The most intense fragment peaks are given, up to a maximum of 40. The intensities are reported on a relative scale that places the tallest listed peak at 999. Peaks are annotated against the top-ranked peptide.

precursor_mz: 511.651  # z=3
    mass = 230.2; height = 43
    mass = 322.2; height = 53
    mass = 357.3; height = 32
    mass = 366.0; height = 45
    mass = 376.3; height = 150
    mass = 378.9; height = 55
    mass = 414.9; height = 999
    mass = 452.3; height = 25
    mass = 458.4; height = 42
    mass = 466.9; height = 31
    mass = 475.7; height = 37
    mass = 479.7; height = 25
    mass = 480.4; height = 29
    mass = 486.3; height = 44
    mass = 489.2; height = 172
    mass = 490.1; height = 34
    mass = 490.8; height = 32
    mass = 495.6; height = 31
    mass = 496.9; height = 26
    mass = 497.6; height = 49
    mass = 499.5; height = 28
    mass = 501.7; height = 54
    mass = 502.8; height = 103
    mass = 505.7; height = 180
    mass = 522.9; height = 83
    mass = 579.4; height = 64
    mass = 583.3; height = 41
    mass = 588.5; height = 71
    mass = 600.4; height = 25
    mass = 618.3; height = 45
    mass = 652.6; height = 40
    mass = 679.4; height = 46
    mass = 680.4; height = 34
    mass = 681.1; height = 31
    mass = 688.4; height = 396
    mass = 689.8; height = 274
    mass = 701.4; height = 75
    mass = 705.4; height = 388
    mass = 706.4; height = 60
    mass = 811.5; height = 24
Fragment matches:
ion	m/z
y1 +K[+229.1629]	376.3
y2 +I	489.2
y3 +E	618.3
y4 +S	705.4
b4 2+	357.3
b5 2+ +D	414.9
b7 2+ +SE	522.9
b8 2+ +I	579.4
y4-NH3	688.4
b3-NH3	583.3
precursor-H2O 3+	505.7
y2 isotope	490.1
y4 isotope	706.4
First choice: [+229.1629]-TRLLDSEIK[+229.1629]
Conf.: 99%
Molecular formula: C62[13C]8H123N15[15N]2O20
Calculated mass: 1531.9339 Da
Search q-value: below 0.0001
Neutral mass: 1531.931 Da
Stretches of unproven order: T1-L4

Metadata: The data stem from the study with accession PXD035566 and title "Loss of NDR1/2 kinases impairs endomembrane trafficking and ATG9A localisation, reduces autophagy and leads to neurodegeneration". Species of origin: Mus musculus. Sample conditions: strain: C57BL/6J background; material: hippocampus; time: postnatal day 20; extract: total proteome (phospho-enrichment flow-through), high-pH reversed-phase fraction; tmt mix: 5 control and 5 Ndr1/2 double knockout hippocampi; fraction: high-pH fraction 4. enzyme=trypsin. Instrument: Orbitrap Eclipse; fragmentation: CID. MS2 resolution: low (0.5 m/z tolerance).